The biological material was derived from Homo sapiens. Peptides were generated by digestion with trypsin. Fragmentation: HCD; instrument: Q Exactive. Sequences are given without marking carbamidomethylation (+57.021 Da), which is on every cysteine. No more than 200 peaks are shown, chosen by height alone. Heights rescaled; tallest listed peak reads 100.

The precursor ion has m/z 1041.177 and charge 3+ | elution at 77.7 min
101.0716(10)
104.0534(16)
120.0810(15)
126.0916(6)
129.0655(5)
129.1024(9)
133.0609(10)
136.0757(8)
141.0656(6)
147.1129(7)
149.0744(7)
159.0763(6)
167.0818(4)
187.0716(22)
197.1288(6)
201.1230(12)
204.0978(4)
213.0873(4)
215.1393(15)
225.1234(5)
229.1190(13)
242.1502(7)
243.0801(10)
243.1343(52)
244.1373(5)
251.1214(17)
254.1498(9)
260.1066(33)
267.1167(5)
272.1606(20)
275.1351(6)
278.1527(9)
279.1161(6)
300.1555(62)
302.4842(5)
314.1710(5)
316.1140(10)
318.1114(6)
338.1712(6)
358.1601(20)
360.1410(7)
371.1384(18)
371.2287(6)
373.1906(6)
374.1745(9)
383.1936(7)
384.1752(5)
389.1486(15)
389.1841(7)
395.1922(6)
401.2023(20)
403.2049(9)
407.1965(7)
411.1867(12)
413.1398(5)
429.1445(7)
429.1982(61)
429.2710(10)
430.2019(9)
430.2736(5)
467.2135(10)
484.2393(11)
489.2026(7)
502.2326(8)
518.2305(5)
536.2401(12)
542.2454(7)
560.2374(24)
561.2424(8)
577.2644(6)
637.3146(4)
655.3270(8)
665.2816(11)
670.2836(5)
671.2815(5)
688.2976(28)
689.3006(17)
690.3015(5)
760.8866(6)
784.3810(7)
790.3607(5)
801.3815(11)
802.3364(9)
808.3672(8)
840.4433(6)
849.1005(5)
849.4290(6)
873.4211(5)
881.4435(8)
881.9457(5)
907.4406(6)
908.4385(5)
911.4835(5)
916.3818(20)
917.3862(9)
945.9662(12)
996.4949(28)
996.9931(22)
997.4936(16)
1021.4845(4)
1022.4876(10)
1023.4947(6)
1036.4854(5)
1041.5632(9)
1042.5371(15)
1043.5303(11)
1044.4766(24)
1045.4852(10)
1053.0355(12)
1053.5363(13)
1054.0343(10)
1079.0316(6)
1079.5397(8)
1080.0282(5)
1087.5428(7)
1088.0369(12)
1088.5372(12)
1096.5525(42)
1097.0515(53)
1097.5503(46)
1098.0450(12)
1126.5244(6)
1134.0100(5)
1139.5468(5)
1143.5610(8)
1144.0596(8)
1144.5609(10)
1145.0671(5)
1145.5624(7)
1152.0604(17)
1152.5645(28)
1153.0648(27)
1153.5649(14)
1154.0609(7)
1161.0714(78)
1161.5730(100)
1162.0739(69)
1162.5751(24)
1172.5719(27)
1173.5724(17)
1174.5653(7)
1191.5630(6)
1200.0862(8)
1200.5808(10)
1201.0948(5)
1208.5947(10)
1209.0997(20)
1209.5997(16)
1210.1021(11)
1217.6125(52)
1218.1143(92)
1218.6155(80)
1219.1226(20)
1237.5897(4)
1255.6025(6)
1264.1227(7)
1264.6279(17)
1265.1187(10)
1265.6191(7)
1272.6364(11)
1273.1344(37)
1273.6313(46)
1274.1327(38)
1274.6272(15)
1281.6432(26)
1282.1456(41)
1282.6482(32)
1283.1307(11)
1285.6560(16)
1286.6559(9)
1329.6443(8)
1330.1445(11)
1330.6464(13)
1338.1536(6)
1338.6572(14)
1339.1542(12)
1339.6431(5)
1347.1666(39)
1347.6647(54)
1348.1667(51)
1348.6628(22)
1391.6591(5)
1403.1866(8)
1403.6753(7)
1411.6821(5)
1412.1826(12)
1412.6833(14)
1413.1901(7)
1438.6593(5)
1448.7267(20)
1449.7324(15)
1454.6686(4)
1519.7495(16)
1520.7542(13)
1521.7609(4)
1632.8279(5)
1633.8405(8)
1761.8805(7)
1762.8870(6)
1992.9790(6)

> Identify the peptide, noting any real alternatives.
{"ADLEMQIESLTEELAYLKKNHEEEMK": "high"}

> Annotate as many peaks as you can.
101.07: imm Q; 104.05: imm M; 129.10: y1-H2O; 136.08: imm Y; 147.11: y1; 159.08: a2; 187.07: b2; 197.13: internal-LT-H2O; 201.12: internal-SL; 215.14: internal-LT; 225.12: internal-LE-H2O; 229.12: internal-DL; 242.15: internal-QI; 243.13: internal-LE; 244.14: internal-LE M+1; 260.11: y4-NH3^2; 272.16: a3; 278.15: y2; 300.16: b3; 314.17: internal-ELA; 358.16: internal-DLE; 360.14: internal-TEE; 371.14: internal-EMQ-H2O; 373.19: internal-MQI; 374.17: internal-LEM; 389.15: internal-EMQ; 389.18: y3-H2O; 401.20: a4; 407.20: y3; 411.19: b4-H2O; 429.20: b4; 430.20: b4 M+1; 489.20: internal-DLEM; 502.23: internal-LEMQ; 518.23: y4-H2O; 536.24: y4; 560.24: b5; 561.24: b5 M+1; 665.28: y5; 670.28: b6-H2O; 688.30: b6; 689.30: b6 M+1; 690.30: b6 M+2; 801.38: b7; 802.34: y6; 881.44: y14^2; 881.95: y14^2 M+1; 916.38: y7; 917.39: y7 M+1; 945.97: y15^2; 996.49: y16^2; 996.99: y16^2 M+1; 997.49: y16^2 M+2; 1044.48: y8; 1045.49: y8 M+1; 1053.04: y17^2; 1053.54: y17^2 M+1; 1054.03: y17^2 M+2; 1087.54: y18-H2O^2; 1088.04: y18-NH3^2; 1088.54: y18-NH3^2 M+1; 1096.55: y18^2; 1097.05: y18^2 M+1; 1097.55: y18^2 M+2; 1098.05: y18^2 M+3; 1152.56: y19-NH3^2; 1153.06: y19-NH3^2 M+1; 1153.56: y19-NH3^2 M+2; 1154.06: y19-NH3^2 M+3; 1161.07: y19^2; 1161.57: y19^2 M+1; 1162.07: y19^2 M+2; 1162.58: y19^2 M+3; 1172.57: y9; 1173.57: y9 M+1; 1209.10: y20-NH3^2; 1209.60: y20-NH3^2 M+1; 1210.10: y20-NH3^2 M+2; 1217.61: y20^2; 1218.11: y20^2 M+1; 1218.62: y20^2 M+2; 1219.12: y20^2 M+3; 1272.64: y21-H2O^2; 1273.13: y21-NH3^2; 1273.63: y21-NH3^2 M+1; 1274.13: y21-NH3^2 M+2; 1274.63: y21-NH3^2 M+3; 1281.64: y21^2; 1282.15: y21^2 M+1; 1282.65: y21^2 M+2; 1285.66: y10; 1286.66: y10 M+1; 1338.15: y22-H2O^2; 1338.66: y22-NH3^2; 1339.15: y22-NH3^2 M+1; 1347.17: y22^2; 1347.66: y22^2 M+1; 1348.17: y22^2 M+2; 1348.66: y22^2 M+3; 1411.68: y23^2; 1412.18: y23^2 M+1; 1412.68: y23^2 M+2; 1413.19: y23^2 M+3; 1448.73: y11; 1449.73: y11 M+1; 1519.75: y12; 1520.75: y12 M+1; 1521.76: y12 M+2; 1632.83: y13; 1633.84: y13 M+1; 1761.88: y14; 1762.89: y14 M+1